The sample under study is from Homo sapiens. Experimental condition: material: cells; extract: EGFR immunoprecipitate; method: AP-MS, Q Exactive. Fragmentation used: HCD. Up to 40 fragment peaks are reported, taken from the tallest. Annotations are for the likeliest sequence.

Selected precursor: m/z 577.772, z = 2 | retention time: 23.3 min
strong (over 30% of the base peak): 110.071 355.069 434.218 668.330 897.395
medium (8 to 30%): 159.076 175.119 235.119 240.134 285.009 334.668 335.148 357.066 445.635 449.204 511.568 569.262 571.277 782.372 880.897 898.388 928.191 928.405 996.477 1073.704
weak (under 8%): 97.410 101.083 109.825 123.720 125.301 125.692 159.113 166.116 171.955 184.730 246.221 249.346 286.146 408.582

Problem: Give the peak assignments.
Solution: 175.119 -> y1 +R; 335.148 -> y2 +C(cam); 434.218 -> y3 +V; 571.277 -> y4 +H; 668.330 -> y5 +P; 334.668 -> y5++; 782.372 -> y6 +N; 897.395 -> y7 +D; 449.204 -> y7++; 996.477 -> y8 +V; 159.076 -> b2 +AS; 240.134 -> b3-H2O; 569.262 -> parent-NH3++; 235.119 -> int PH; 110.071 -> immonium H

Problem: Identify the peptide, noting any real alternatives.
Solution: ASVDNPHVC(cam)R - 0.99